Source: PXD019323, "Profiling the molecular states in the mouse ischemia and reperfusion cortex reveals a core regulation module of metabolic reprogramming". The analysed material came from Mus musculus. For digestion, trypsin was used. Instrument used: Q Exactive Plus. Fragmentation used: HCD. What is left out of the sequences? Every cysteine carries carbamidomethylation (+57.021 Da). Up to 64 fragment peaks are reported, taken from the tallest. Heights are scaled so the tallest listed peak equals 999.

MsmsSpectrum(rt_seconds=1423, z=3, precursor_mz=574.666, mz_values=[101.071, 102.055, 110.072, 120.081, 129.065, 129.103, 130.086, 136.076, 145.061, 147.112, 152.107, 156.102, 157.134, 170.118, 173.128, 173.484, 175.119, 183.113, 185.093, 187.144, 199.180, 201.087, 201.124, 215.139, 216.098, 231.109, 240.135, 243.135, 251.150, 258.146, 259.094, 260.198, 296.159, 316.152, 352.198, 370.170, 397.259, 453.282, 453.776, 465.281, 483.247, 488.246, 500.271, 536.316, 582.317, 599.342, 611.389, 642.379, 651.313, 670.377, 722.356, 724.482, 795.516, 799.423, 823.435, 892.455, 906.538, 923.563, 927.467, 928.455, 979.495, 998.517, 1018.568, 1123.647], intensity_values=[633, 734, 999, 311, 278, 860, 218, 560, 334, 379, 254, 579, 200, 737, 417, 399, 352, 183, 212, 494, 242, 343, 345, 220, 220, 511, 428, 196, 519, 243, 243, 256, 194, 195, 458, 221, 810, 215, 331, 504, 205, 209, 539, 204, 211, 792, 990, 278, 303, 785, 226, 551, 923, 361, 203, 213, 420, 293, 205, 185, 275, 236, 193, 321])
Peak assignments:
imm Q	101.07
imm E	102.06
imm H	110.07
y1-H2O	129.10
y1-NH3	130.09
y1	147.11
b3-H2O²⁺	185.09
int AE	201.09
int EL-CO	215.14
b2-H2O	240.14
int EL	243.14
int HL	251.15
b2	258.15
int EE	259.09
y2	260.20
int K(+86.04)H	352.20
y3	397.26
y7-NH3²⁺	453.78
int IK(+86.04)H	465.28
b4-NH3	483.25
b4	500.27
b5-NH3	582.32
b5	599.34
y4	611.39
a6	642.38
b6	670.38
y5	724.48
y6	795.52
b7	799.42
y7-NH3	906.54
y7	923.56
b8	927.47
b9	998.52
y9	1123.65
Candidate peptides:
1. KEELVAEQAIK(+86.04)HLK	likely, 65%
2. KEELVAEQALK(+86.04)HLK	long shot, 25%